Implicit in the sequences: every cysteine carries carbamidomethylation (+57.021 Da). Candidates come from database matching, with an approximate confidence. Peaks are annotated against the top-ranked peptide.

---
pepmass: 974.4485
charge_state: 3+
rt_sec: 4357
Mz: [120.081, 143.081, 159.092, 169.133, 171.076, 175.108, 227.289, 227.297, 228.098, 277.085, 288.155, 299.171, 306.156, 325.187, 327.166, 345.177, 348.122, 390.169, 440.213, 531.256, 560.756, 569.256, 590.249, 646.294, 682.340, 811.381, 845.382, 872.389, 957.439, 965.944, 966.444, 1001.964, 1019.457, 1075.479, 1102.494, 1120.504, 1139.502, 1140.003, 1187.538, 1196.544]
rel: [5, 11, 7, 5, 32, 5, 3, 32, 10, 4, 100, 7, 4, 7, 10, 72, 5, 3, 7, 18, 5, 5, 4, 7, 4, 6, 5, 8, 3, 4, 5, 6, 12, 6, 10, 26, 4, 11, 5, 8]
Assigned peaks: 288.155: y3+, 345.177: y4+, 171.076: internal-GP[Oxidation], 1120.504: b10+, 531.256: y5+, 1019.457: b9+, 143.081: internal-GP[Oxidation]-CO, 1102.494: b10-H2O+, 327.166: y4-H2O+, 228.098: internal-GP[Oxidation]G, 872.389: b8+, 646.294: b6+, 159.092: immonium W, 560.756: b10++, 175.108: y2+, 1187.538: b21-NH3++, 120.081: immonium F, 306.156: b3+, 1139.502: b20++
Peptide matches:
* APHPDQPEFTP[Oxidation]VQDELEAMELWGP[Oxidation]GV | 40%
* something unlisted | 60%
Neutral mass: 2920.324 Da

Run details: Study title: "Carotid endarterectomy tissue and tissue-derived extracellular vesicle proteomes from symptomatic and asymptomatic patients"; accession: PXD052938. Species: Homo sapiens. Digestion of the proteins employed trypsin. The mass spectrometer used was Orbitrap Exploris 480, with HCD as the fragmentation method.